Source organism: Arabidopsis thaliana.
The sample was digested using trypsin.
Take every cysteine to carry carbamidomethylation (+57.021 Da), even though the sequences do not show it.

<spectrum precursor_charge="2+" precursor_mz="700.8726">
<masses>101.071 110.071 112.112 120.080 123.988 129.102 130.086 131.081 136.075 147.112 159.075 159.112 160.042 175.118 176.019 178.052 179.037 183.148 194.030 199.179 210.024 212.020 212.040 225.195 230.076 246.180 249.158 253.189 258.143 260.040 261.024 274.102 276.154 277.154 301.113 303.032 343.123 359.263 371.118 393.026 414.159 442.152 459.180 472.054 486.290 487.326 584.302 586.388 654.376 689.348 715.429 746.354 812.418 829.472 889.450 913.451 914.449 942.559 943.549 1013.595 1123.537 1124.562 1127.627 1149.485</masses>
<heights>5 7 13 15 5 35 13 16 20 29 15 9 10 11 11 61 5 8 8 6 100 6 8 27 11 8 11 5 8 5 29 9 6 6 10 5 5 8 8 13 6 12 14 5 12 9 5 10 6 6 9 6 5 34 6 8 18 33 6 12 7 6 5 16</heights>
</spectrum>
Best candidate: SADNALNEVQLVK, almost certain
Molecular formula: C59H101N17O22; Monoisotopic mass: 1399.7307 Da; Error: -0.0 ppm; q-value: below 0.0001; Residues the ladder does not order: S1-A2
Peaks accounted for: 147.112 is y1; 246.180 is y2; 359.263 is y3; 487.326 is y4; 586.388 is y5; 715.429 is y6; 829.472 is y7; 942.559 is y8; 1013.595 is y9; 1127.627 is y10; 159.075 is b2; 274.102 is b3; 459.180 is b5; 129.102 is y1-H2O; 130.086 is y1-NH3; 371.118 is b4-NH3; 442.152 is b5-NH3; 131.081 is a2; 301.113 is ADN internal; 101.071 is Q immonium